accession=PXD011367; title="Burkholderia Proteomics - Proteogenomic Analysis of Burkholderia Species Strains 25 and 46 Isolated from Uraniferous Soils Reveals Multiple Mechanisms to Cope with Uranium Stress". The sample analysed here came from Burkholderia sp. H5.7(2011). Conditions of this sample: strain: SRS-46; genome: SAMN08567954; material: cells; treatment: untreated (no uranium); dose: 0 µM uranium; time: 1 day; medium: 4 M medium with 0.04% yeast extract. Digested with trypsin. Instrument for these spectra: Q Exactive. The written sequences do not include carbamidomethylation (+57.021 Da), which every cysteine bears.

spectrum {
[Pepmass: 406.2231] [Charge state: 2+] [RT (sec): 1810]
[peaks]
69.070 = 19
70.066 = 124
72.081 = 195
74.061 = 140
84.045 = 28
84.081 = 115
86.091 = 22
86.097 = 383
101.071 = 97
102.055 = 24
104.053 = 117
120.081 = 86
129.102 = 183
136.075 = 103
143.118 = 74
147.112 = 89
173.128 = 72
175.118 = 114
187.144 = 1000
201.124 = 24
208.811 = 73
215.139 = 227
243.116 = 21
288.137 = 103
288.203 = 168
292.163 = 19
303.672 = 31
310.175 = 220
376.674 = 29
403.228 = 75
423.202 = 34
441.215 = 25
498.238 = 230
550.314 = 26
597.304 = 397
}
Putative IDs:
1. TLVGMYK: high
Molecular formula: C37H62N8O10S; Theoretical neutral mass: 810.4310 Da; Precursor mass error: +0.8 ppm; Intensity explained: 76%; Backbone bonds with an ion: 5 of 6; Precursor neutral mass: 810.432 Da
Annotated peaks: {"Imm-V": 72.081, "a1": 74.061, "Imm-K-NH3": 84.081, "Imm-L/I": 86.097, "Imm-M": 104.053, "y1-H2O": 129.102, "Imm-Y": 136.075, "y1": 147.112, "a2": 187.144, "b2": 215.139, "VGM internal": 288.137, "y2-H2O": 292.163, "y2": 310.175, "y3-H2O": 423.202, "y3": 441.215, "y4": 498.238, "y5": 597.304}